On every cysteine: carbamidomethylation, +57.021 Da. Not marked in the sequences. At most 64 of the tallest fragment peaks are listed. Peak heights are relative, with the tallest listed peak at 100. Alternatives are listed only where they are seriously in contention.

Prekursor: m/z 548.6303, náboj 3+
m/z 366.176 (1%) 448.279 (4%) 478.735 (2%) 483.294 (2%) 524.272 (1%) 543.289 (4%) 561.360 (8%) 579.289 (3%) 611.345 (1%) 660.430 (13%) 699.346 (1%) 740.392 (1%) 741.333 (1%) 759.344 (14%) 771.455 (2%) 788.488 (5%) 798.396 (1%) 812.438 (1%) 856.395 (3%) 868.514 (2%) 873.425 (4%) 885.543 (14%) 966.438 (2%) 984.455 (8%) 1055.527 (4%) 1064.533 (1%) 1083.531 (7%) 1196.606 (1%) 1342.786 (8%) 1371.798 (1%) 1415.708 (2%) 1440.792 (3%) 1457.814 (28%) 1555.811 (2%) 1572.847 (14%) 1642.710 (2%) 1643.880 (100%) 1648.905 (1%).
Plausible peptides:
1. ADDGRPFPQVIK(+86.04)SK	90%
Mods: hydroxyisobutyrylation on K12
Calculated monoisotopic mass: 1642.8679 Da
Intensity explained: 89%
Bonds covered: 8 of 13
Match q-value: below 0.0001
Order not fixed by the main ion series: G4-F7, K12-K14
Annotated peaks:
- y3+, 448.279
- y4+, 561.360
- y5+, 660.430
- b7-H2O+, 741.333
- b7+, 759.344
- y6-NH3+, 771.455
- y6+, 788.488
- b8+, 856.395
- y7-NH3+, 868.514
- y7+, 885.543
- b9-H2O+, 966.438
- b9+, 984.455
- a10+, 1055.527
- b10+, 1083.531
- b11+, 1196.606
- y11+, 1342.786
- y12-NH3+, 1440.792
- y12+, 1457.814
- y13-NH3+, 1555.811
- y13+, 1572.847
- precursor+, 1643.880

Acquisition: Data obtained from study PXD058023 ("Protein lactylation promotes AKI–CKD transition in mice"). Source organism: Mus musculus. Sample details: material: kidney. Proteolytic enzyme: trypsin. Mass spectrometer used: timsTOF Pro. Charge deconvolution was applied to those fragments whose charge was readable.